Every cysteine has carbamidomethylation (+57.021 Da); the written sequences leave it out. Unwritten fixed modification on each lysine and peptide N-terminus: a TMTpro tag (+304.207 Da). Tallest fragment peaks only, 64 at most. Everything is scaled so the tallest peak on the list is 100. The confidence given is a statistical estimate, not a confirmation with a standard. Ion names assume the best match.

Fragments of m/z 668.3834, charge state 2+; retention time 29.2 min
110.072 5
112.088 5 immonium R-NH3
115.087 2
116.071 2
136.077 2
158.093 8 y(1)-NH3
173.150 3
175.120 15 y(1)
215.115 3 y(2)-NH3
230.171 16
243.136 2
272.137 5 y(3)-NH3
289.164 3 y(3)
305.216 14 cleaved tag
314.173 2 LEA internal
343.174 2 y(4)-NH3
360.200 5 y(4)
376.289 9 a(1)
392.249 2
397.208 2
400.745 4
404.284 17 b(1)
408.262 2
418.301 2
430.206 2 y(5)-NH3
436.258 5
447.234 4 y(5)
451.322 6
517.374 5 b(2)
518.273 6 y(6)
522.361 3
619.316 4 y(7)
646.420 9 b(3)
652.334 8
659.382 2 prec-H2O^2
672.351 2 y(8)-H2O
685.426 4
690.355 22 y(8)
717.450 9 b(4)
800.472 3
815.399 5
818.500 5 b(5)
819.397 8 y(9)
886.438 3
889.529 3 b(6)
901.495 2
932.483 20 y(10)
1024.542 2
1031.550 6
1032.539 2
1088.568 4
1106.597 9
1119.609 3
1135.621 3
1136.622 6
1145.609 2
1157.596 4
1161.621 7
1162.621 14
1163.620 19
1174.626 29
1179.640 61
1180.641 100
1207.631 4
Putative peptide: VLEATASAGGR - very high, 99%
Precursor mass error: +3.3 ppm
Share of listed intensity explained: 35%
Bonds covered: 9 of 10
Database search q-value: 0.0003
Source protein: Peroxisomal N(1)-acetyl-spermine/spermidine oxidase (Paox, Q8C0L6)
Taxon: Mus musculus

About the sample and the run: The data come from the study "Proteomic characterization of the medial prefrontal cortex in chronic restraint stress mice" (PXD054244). This one is from Mus musculus. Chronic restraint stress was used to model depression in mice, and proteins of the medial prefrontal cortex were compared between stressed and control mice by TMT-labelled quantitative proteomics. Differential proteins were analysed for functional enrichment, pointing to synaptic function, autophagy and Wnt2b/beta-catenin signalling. Sample conditions: material: medial prefrontal cortex. Protein digestion was performed with trypsin. Acquisition instrument: Orbitrap Fusion Lumos.